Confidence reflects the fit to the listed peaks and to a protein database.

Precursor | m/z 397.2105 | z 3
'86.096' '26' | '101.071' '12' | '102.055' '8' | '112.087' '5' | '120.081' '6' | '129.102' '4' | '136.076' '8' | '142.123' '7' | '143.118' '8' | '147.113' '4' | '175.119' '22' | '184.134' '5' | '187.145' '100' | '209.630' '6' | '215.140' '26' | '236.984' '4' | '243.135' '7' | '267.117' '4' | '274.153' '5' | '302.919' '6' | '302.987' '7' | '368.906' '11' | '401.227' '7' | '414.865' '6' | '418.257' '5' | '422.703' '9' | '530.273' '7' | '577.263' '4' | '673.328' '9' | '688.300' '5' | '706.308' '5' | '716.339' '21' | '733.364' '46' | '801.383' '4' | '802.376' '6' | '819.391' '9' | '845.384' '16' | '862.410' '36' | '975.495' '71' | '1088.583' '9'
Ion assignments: y1 +R (175.119); y8 (862.410); y9 +I (975.495); y10 +L (1088.583); b2 +TL (215.140); b8 (845.384); a2 (187.145); immonium L/I (86.096); immonium R-NH3 (112.087); immonium Y (136.076)
Call: TLIHCYGGLGR
P(correct): 90%
Could also be: none found
Source protein: Cyclin-dependent kinase inhibitor 3 (CDKN3, Q16667); Measured neutral mass: 1188.610 Da

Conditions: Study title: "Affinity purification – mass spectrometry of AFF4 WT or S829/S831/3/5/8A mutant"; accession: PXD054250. The sample is from Homo sapiens. The sample: strain: HEK293T; material: cells; treatment: insulin; dose: 100 nM; time: 30 min; extract: anti-FLAG immunoprecipitation. The digest was prepared with trypsin. The mass spectrometer was Orbitrap Fusion Lumos. Note that fragments of known charge are reported as if singly charged.